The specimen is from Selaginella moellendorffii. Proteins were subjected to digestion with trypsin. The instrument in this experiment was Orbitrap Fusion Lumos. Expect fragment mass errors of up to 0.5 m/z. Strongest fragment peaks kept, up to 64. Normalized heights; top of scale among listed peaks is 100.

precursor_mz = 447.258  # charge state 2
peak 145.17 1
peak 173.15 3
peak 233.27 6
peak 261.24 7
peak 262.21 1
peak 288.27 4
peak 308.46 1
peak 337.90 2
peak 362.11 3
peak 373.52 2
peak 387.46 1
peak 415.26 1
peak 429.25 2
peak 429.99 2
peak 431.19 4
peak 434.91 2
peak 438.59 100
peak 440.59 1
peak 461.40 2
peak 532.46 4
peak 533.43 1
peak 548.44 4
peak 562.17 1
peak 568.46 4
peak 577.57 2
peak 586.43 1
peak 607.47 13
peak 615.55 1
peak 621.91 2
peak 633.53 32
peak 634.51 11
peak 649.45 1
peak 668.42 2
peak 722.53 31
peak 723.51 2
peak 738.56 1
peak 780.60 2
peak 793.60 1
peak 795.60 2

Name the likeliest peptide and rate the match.
1. LFTATVNK	probable
2. IFTVTGQK	unlikely
More than one peptide fits the precursor and some of the fragments.

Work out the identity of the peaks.
y5 (532.46); y6 (633.53); a2 (233.27); prec-H2O^2+ (438.59); y5 isotope (533.43); y6 isotope (634.51)

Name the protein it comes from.
Germin-like protein (SELMODRAFT_228450, D8S187), residues 175 to 182; the same sequence is also encoded elsewhere (other genes: 1).

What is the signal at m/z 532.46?
What appears at m/z 532.46 is y5, namely the last 5 residues (ATVNK), charge 1+.

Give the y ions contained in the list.
y5 and y6.